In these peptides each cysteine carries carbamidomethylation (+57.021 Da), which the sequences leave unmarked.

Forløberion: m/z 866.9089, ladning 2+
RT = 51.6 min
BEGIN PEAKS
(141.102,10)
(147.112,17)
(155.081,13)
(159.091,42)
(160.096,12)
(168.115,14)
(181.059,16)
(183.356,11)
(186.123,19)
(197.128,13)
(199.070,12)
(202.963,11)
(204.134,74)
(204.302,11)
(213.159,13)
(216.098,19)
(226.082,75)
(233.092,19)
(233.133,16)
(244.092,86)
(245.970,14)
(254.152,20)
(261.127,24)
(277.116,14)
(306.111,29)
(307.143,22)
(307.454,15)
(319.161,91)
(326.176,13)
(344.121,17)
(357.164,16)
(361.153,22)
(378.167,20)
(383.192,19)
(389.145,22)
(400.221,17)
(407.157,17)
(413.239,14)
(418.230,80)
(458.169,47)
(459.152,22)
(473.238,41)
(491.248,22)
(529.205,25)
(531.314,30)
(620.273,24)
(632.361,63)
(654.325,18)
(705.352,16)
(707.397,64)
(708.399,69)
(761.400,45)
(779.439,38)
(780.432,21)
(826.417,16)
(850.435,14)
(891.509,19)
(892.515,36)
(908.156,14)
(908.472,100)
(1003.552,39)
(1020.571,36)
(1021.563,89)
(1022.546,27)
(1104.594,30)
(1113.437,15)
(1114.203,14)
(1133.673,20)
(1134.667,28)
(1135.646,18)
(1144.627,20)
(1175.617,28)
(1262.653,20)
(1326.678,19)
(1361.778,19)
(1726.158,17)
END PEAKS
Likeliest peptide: ENYSAM(ox)IFETIVDGK
ID confidence: firm, 99%
Mods: oxidation on M6; Elemental formula: C76H117N17O27S; Mass error: +0.4 ppm; Share of listed intensity explained: 48%; Bond coverage: 11 of 14; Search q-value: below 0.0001; Organism: Saccharomyces cerevisiae; Observed mass: 1731.803 Da
Peak identities: 147.112 is y1 | 186.123 is y2-H2O | 204.134 is y2 | 213.159 is int(IV) | 216.098 is a2 | 226.082 is b2-H2O | 233.133 is int(M(ox)I-CO) | 244.092 is b2 | 261.127 is int(M(ox)I) | 277.116 is int(FE) | 306.111 is int(SAM(ox)) | 319.161 is y3 | 378.167 is int(FET) | 389.145 is b3-H2O | 400.221 is y4-H2O | 407.157 is b3 | 418.230 is y4 | 491.248 is int(IFET) | 531.314 is y5 | 632.361 is y6 | 761.400 is y7 | 908.472 is y8 | 1003.552 is y9-H2O | 1021.563 is y9 | 1104.594 is y10-CH4SO

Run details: In terms of species, the sample is from Saccharomyces cerevisiae. Enzymatic digestion was performed using trypsin.